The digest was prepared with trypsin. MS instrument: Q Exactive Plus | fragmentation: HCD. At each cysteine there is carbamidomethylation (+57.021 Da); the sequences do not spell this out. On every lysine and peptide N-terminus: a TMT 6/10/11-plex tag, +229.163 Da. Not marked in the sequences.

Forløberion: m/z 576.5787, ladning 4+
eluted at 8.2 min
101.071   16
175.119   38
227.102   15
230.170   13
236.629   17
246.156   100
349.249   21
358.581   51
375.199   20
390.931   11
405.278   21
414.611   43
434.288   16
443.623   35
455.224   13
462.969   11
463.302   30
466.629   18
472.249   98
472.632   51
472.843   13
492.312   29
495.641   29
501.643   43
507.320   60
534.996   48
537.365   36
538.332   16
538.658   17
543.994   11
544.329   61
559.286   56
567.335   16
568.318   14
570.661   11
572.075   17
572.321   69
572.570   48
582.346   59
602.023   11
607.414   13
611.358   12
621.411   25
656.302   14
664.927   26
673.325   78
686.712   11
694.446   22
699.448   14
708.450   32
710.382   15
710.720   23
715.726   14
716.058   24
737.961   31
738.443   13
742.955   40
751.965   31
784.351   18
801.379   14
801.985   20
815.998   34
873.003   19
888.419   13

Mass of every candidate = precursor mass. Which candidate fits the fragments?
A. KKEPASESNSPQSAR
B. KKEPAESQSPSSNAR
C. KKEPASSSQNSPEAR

C, sequence KKEPASSSQNSPEAR. How many b and y ions match? 11 for A, 9 for B and 27 for C.

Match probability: 99%
Explained peaks: 101.07 -> imm. Q, 175.12 -> y1, 227.10 -> internal-EP, 230.17 -> tag ion, 236.63 -> y4 2+, 246.16 -> y2, 358.58 -> b3 3+, 375.20 -> y3, 390.93 -> b4 3+, 414.61 -> b5 3+, 443.62 -> b6 3+, 455.22 -> y4-NH3, 472.25 -> y4, 472.63 -> b7 3+, 472.84 -> b2 2+, 501.64 -> b8 3+, 537.37 -> b3 2+, 544.33 -> b9 3+, 559.29 -> y5, 572.08 -> precursor-H2O 4+, 572.32 -> precursor-NH3 4+, 572.57 -> precursor-NH3 4+ 13C, 582.35 -> b10 3+, 611.36 -> b11 3+, 621.41 -> b5 2+, 656.30 -> y6-NH3, 664.93 -> b6 2+, 673.33 -> y6, 686.71 -> b13 3+, 699.45 -> b7-H2O 2+, 708.45 -> b7 2+, 742.96 -> b8-H2O 2+, 751.97 -> b8 2+, 784.35 -> y7-NH3, 801.38 -> y7, 816.00 -> b9 2+, 873.00 -> b10 2+, 888.42 -> y8